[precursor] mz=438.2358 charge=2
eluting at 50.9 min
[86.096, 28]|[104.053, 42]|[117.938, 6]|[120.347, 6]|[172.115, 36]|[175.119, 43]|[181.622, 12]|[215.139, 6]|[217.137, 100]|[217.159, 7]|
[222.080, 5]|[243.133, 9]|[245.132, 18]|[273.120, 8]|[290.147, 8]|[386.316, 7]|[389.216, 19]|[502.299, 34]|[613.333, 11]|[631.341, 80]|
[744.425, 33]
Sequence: MLEIVDR (confidence 0.99)
Calculated monoisotopic mass: 874.4582 Da | Matched intensity: 85% | Bond coverage: 6 of 6
Peak assignments: y1 175.119, y2 290.147, y3 389.216, y4 502.299, y5 631.341, y6 744.425, b2 245.132, y2-NH3 273.120, y5-H2O 613.333, a2 217.137, int LE-CO 215.139, int LE 243.133, immonium L/I 86.096, immonium M 104.053

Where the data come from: The sample was taken from Arabidopsis thaliana. Recorded for this sample: genotype: DCS1 overexpression (YFP tag); treatment: immunoprecipitation bait DCS1 (YFP tag). Proteins were cut into peptides with trypsin. Acquisition details: instrument Orbitrap Fusion, fragmentation HCD.